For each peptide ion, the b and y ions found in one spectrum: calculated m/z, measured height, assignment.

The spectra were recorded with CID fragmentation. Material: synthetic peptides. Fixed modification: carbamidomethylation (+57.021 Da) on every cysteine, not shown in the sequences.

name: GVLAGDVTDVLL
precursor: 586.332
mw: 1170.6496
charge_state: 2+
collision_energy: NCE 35
peaks:
  245.186: 534  # y2
  270.181: 79  # b3
  341.218: 168  # b4
  344.254: 52  # y3
  398.240: 88  # b5
  459.281: 120  # y4
  513.267: 198  # b6
  560.329: 392  # y5
  612.335: 298  # b7
  659.397: 197  # y6
  713.383: 162  # b8
  774.424: 101  # y7
  828.410: 110  # b9
  831.446: 176  # y8
  902.483: 139  # y9
  927.478: 999  # b10
  1015.567: 11  # y10
  1040.562: 860  # b11

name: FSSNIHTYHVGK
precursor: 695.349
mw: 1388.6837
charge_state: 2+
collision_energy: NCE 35
peaks:
  204.134: 68  # y2
  235.108: 36  # b2
  303.203: 175  # y3
  322.140: 13  # b3
  394.190: 4  # b7^2
  421.219: 39  # y7^2
  436.183: 56  # b4
  440.262: 177  # y4
  477.761: 27  # y8^2
  534.783: 154  # y9^2
  544.251: 222  # b9^2
  549.267: 186  # b5
  578.299: 446  # y10^2
  593.786: 174  # b10^2
  603.325: 272  # y5
  622.296: 501  # b11^2
  704.373: 354  # y6
  787.373: 169  # b7
  841.432: 999  # y7
  950.437: 258  # b8
  954.516: 158  # y8
  1068.558: 82  # y9
  1087.496: 372  # b9
  1155.591: 54  # y10
  1186.564: 447  # b10
  1242.623: 6  # y11
  1243.585: 85  # b11

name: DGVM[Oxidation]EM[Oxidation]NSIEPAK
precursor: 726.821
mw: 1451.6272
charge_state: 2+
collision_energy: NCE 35
peaks:
  218.150: 28  # y2
  272.124: 48  # b3
  315.203: 999  # y3
  419.159: 92  # b4
  444.245: 405  # y4
  453.223: 2  # y8^2
  517.745: 2  # y9^2
  548.202: 63  # b5
  557.329: 88  # y5
  591.263: 641  # y10^2
  640.797: 127  # y11^2
  644.361: 141  # y6
  669.307: 34  # y12^2
  695.237: 451  # b6
  758.404: 204  # y7
  809.280: 72  # b7
  896.312: 53  # b8
  905.440: 210  # y8
  1009.396: 207  # b9
  1034.482: 326  # y9
  1138.439: 786  # b10
  1181.518: 164  # y10
  1235.492: 13  # b11
  1280.586: 1  # y11
  1306.529: 89  # b12

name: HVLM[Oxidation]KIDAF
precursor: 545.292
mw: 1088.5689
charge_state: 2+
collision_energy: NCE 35
peaks:
  166.086: 60  # y1
  237.123: 605  # y2
  237.135: 605  # b2
  249.131: 7  # b4^2
  297.168: 5  # y5^2
  313.178: 14  # b5^2
  350.219: 64  # b3
  352.150: 20  # y3
  369.720: 68  # b6^2
  427.228: 360  # y7^2
  427.234: 360  # b7^2
  462.752: 609  # b8^2
  465.234: 19  # y4
  476.762: 13  # y8^2
  497.254: 171  # b4
  593.329: 68  # y5
  625.349: 76  # b5
  738.433: 86  # b6
  740.365: 114  # y6
  853.449: 999  # y7
  853.460: 999  # b7
  924.497: 43  # b8
  952.517: 125  # y8

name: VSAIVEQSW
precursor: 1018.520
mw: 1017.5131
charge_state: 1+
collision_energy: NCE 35
peaks:
  292.129: 32  # y2
  371.229: 136  # b4
  420.188: 96  # y3
  470.297: 262  # b5
  549.230: 189  # y4
  599.340: 314  # b6
  648.299: 260  # y5
  727.398: 924  # b7
  761.383: 115  # y6
  814.430: 999  # b8
  832.420: 162  # y7
  919.452: 19  # y8

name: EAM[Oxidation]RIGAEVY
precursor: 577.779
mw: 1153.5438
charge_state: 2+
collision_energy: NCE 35
peaks:
  182.081: 127  # y1
  201.087: 31  # b2
  281.150: 168  # y2
  309.157: 1  # b5^2
  337.668: 2  # b6^2
  348.122: 8  # b3
  373.187: 11  # b7^2
  410.192: 43  # y3
  437.708: 209  # b8^2
  481.229: 36  # y4
  487.242: 999  # b9^2
  504.223: 35  # b4
  513.258: 6  # y9^2
  538.251: 68  # y5
  617.308: 108  # b5
  651.335: 34  # y6
  674.329: 50  # b6
  745.366: 92  # b7
  807.436: 30  # y7
  874.409: 249  # b8
  954.471: 27  # y8
  973.477: 155  # b9
  1025.508: 1  # y9

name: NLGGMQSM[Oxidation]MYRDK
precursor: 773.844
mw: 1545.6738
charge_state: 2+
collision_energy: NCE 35
peaks:
  228.134: 26  # b2
  262.140: 29  # y2
  285.156: 18  # b3
  342.177: 41  # b4
  418.241: 101  # y3
  430.194: 14  # y6^2
  473.218: 103  # b5
  537.739: 28  # y8^2
  581.304: 199  # y4
  601.276: 75  # b6
  603.259: 110  # y9^2
  631.770: 273  # y10^2
  660.281: 999  # y11^2
  688.308: 109  # b7
  700.791: 119  # b12^2
  712.345: 86  # y5
  716.823: 404  # y12^2
  835.344: 18  # b8
  859.380: 114  # y6
  946.412: 384  # y7
  966.384: 29  # b9
  1074.471: 276  # y8
  1129.448: 26  # b10
  1205.511: 76  # y9
  1262.533: 76  # y10
  1285.549: 57  # b11
  1319.554: 253  # y11
  1400.576: 112  # b12

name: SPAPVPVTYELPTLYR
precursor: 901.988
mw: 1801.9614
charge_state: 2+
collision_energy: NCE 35
peaks:
  256.129: 13  # b3
  338.182: 15  # y2
  353.182: 14  # b4
  451.266: 10  # y3
  452.250: 202  # b5
  549.303: 6  # b6
  552.314: 7  # y4
  648.372: 73  # b7
  649.367: 251  # y5
  676.366: 531  # y11^2
  725.901: 34  # y12^2
  749.419: 28  # b8
  762.451: 102  # y6
  774.427: 379  # y13^2
  809.946: 383  # y14^2
  891.493: 72  # y7
  912.483: 11  # b9
  1041.525: 35  # b10
  1054.557: 112  # y8
  1154.609: 65  # b11
  1155.604: 324  # y9
  1251.662: 1  # b12
  1254.673: 32  # y10
  1351.726: 999  # y11
  1352.710: 814  # b13
  1450.794: 23  # y12
  1465.794: 13  # b14
  1547.847: 111  # y13
  1618.884: 37  # y14
  1628.857: 13  # b15

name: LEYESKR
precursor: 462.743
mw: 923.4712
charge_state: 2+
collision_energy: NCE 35
peaks:
  175.119: 120  # y1
  243.134: 376  # b2
  260.148: 46  # y4^2
  303.214: 38  # y2
  341.680: 542  # y5^2
  390.246: 173  # y3
  406.197: 356  # b3
  406.201: 356  # y6^2
  519.289: 174  # y4
  535.240: 46  # b4
  622.272: 31  # b5
  682.352: 999  # y5
  750.367: 40  # b6
  811.394: 103  # y6

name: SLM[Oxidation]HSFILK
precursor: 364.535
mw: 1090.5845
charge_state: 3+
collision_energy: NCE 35
peaks:
  147.113: 30  # y1
  187.144: 3  # y3^2
  201.123: 157  # b2
  243.112: 17  # b4^2
  260.197: 24  # y2
  286.628: 11  # b5^2
  304.194: 19  # y5^2
  348.159: 5  # b3
  360.163: 1  # b6^2
  372.724: 15  # y6^2
  373.281: 64  # y3
  416.705: 7  # b7^2
  446.241: 999  # y7^2
  473.247: 13  # b8^2
  485.218: 15  # b4
  502.784: 87  # y8^2
  520.349: 18  # y4
  572.250: 4  # b5
  607.381: 25  # y5
  719.318: 7  # b6
  744.440: 7  # y6
  832.402: 9  # b7

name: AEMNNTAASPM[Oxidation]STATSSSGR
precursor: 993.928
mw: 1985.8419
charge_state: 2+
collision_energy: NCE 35
peaks:
  319.172: 20  # y3
  332.127: 3  # b3
  406.204: 47  # y4
  446.170: 9  # b4
  493.237: 82  # y5
  549.248: 9  # y11^2
  560.213: 36  # b5
  594.284: 95  # y6
  628.283: 1  # y13^2
  661.261: 54  # b6
  663.801: 2  # y14^2
  665.321: 126  # y7
  714.325: 45  # y15^2
  732.298: 36  # b7
  766.369: 49  # y8
  771.347: 10  # y16^2
  803.335: 129  # b8
  828.368: 29  # y17^2
  853.401: 108  # y9
  890.367: 149  # b9
  893.888: 122  # y18^2
  958.410: 23  # y19^2
  1000.436: 9  # y10
  1097.489: 978  # y11
  1134.455: 23  # b11
  1184.521: 999  # y12
  1221.487: 17  # b12
  1255.558: 480  # y13
  1322.535: 31  # b13
  1326.595: 261  # y14
  1393.572: 57  # b14
  1427.643: 118  # y15
  1494.620: 39  # b15
  1541.686: 23  # y16
  1581.652: 39  # b16
  1655.729: 1  # y17
  1668.684: 23  # b17
  1755.716: 20  # b18
  1812.737: 12  # b19